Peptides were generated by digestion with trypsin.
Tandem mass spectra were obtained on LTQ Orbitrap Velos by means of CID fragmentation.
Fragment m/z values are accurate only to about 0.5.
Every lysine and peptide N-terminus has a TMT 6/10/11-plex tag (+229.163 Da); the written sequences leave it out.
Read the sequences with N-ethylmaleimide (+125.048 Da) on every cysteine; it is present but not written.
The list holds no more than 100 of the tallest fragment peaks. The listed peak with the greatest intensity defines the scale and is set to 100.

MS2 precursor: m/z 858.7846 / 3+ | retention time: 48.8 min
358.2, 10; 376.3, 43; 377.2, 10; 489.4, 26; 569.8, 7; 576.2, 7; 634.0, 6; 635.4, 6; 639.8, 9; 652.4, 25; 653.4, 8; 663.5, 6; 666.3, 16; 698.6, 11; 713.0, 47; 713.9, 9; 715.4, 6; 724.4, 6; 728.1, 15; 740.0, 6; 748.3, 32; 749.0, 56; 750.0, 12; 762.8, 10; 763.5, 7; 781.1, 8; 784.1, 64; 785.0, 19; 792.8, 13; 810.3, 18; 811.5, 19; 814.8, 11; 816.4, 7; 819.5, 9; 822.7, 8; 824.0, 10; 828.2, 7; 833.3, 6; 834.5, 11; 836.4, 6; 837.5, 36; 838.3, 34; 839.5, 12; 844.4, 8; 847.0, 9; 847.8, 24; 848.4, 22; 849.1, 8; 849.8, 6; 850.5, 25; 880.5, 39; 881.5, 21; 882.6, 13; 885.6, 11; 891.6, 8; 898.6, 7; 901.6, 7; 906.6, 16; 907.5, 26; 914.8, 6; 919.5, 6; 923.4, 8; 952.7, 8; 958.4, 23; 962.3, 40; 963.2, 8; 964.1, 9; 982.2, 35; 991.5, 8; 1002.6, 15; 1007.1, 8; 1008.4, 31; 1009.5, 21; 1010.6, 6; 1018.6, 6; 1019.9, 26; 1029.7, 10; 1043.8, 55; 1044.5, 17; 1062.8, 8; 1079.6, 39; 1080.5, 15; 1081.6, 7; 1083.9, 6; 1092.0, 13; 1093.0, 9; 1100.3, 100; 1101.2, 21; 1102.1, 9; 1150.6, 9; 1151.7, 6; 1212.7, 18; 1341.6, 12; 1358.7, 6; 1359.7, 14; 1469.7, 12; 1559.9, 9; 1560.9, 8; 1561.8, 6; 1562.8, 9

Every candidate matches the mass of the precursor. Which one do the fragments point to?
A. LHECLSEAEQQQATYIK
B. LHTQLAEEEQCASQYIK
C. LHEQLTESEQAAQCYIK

Option: C; peptide: LHEQLTESEQAAQCYIK.

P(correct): 99%
Peaks accounted for:
  358.2 y1-18
  376.3 y1
  377.2 y1+i
  489.4 y2
  635.4 y3-17
  639.8 y8(2+) or b9-18(2+)
  652.4 y3
  653.4 y3+i
  713.0 b10(2+)
  748.3 b11(2+) or y10(2+)
  784.1 b12(2+)
  847.8 b13(2+)
  850.5 b5
  880.5 y4
  881.5 y4+i
  919.5 y13(2+)
  962.3 b14(2+)
  991.5 y5-17
  1008.4 y5
  1009.5 y5+i
  1043.8 b15(2+)
  1079.6 y6
  1100.3 b16(2+)
  1150.6 y7
  1151.7 y7+i